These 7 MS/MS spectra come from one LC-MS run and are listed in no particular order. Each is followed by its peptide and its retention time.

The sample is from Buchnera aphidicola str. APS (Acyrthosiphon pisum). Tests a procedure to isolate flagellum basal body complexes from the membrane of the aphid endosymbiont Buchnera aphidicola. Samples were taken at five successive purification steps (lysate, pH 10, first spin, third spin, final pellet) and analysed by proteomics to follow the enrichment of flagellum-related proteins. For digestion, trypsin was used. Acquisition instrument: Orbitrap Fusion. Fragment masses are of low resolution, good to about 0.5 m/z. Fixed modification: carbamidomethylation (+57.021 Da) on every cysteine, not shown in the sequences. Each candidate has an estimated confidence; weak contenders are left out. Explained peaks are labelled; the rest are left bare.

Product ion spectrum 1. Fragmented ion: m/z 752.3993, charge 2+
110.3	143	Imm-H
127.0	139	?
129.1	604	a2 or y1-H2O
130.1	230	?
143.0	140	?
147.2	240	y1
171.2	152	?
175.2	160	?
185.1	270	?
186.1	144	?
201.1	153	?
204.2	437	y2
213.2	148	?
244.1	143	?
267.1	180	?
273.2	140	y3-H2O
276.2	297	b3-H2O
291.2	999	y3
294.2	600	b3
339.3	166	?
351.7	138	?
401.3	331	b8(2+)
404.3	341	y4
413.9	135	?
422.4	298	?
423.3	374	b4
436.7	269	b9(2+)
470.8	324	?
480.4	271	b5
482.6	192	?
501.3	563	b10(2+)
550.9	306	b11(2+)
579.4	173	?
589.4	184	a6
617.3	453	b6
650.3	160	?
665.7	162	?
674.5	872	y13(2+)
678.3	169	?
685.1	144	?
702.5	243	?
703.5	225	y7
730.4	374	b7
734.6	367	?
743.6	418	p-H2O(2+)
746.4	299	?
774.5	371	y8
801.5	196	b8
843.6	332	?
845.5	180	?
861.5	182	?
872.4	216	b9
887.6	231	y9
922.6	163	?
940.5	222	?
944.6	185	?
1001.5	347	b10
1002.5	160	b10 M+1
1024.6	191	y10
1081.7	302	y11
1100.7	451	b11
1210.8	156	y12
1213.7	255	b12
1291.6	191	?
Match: GVHEGHIAAEVISGK
Match confidence: firm
RT: 18.1 min

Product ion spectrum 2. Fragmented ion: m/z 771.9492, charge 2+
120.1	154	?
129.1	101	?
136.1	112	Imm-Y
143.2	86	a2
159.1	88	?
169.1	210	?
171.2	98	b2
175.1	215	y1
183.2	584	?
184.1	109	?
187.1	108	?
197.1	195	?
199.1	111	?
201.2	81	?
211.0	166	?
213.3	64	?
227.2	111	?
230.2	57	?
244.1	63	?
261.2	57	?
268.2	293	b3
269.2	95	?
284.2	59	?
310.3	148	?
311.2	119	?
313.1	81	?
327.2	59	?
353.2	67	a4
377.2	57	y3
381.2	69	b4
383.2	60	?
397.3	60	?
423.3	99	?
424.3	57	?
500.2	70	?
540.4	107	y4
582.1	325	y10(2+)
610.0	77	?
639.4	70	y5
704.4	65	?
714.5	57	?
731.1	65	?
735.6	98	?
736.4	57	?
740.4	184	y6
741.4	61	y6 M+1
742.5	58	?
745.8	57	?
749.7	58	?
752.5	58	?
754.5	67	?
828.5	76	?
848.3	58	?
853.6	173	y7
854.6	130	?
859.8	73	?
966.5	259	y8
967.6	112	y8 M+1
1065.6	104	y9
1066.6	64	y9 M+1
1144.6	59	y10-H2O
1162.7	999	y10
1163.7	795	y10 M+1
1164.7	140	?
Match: GLPIPVIITVYSDR
Match confidence: firm
RT: 49.7 min

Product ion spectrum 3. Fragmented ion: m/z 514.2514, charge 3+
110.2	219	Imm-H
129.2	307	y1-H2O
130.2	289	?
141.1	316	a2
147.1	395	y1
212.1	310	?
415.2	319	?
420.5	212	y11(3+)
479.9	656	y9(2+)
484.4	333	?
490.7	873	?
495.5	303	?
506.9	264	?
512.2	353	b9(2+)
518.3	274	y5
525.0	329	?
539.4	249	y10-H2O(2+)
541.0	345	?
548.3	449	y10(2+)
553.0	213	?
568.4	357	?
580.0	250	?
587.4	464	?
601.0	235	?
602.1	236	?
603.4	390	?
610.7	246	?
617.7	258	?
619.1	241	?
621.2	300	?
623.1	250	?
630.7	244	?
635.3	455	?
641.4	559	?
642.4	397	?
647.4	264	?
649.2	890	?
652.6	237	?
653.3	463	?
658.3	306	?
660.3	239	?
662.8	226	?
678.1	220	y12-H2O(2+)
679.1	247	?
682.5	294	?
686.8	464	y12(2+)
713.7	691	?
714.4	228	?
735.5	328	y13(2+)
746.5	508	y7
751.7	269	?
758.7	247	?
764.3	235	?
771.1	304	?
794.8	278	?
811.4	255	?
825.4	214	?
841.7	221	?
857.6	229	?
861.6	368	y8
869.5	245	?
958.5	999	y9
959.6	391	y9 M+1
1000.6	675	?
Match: APNYHPDDINSAVK
Match confidence: firm
RT: 18.9 min

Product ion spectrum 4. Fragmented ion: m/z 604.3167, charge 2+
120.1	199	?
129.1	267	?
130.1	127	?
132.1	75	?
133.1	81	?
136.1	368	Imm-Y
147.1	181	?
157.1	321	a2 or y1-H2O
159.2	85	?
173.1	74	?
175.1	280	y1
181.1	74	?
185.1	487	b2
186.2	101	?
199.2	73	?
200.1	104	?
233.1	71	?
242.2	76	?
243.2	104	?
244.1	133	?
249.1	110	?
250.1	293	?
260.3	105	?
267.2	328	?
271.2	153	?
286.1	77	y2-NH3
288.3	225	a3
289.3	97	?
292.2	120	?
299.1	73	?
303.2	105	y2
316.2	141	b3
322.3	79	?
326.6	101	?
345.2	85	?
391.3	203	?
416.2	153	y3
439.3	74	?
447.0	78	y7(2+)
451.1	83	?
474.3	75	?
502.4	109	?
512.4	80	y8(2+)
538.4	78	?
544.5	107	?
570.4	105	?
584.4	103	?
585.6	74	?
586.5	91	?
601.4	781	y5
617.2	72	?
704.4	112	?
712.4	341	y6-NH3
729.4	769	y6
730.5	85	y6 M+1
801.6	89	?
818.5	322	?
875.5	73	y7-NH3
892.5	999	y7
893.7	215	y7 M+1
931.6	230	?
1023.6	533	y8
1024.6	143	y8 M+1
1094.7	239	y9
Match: LAMYQGQLQR
Match confidence: firm
RT: 24.6 min

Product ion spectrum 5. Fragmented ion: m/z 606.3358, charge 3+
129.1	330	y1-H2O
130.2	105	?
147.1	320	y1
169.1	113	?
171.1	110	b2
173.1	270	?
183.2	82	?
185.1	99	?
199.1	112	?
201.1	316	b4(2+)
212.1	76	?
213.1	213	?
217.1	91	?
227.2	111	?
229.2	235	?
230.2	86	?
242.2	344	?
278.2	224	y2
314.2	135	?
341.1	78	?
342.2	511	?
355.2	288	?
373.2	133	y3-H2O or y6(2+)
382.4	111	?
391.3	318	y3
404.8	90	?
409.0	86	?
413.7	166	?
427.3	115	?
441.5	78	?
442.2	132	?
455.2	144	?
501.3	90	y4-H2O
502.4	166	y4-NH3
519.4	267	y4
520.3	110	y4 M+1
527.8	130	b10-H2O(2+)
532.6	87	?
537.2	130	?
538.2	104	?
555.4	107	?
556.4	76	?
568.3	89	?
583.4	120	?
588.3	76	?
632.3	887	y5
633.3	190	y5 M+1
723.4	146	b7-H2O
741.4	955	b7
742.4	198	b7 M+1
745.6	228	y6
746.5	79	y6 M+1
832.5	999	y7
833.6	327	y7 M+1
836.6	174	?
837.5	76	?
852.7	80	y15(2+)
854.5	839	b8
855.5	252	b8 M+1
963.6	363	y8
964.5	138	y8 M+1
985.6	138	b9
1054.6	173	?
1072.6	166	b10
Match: LGTKPDELMSILQLMK
Match confidence: firm
RT: 50.6 min

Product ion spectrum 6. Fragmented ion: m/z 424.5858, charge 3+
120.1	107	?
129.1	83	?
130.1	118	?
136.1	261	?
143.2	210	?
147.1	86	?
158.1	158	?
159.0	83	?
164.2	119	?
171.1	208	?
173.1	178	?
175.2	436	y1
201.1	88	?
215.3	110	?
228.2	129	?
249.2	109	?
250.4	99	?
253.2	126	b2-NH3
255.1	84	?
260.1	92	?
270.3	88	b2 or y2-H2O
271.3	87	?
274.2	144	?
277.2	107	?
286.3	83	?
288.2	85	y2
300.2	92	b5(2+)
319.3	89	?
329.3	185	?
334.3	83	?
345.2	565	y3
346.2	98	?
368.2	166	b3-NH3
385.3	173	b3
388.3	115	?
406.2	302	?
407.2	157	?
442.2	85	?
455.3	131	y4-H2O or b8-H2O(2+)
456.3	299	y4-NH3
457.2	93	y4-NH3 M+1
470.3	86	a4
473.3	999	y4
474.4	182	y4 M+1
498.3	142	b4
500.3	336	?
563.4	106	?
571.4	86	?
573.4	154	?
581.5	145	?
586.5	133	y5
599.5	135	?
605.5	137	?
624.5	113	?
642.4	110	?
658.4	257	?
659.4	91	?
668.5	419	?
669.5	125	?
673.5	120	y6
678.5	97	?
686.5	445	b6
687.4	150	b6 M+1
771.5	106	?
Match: IRDLTSIQGIR
Match confidence: firm
RT: 25.4 min

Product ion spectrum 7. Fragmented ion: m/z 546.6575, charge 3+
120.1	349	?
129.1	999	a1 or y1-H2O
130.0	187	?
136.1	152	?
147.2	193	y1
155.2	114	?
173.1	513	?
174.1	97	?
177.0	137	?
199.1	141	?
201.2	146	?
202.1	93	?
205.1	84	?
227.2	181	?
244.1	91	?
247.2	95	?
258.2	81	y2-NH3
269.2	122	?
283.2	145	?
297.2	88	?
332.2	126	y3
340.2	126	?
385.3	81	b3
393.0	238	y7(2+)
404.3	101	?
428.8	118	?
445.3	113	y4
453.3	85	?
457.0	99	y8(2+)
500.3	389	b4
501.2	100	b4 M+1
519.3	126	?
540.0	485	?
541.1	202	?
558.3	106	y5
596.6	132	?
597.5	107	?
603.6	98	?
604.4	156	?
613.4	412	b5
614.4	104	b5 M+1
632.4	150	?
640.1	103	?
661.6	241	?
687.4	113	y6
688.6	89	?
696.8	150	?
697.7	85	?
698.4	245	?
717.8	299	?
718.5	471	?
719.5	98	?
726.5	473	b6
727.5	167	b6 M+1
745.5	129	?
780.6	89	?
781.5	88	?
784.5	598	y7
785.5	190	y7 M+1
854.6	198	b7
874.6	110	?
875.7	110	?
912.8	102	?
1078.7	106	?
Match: RIDDLIKPEILGQK
Match confidence: firm
RT: 31.6 min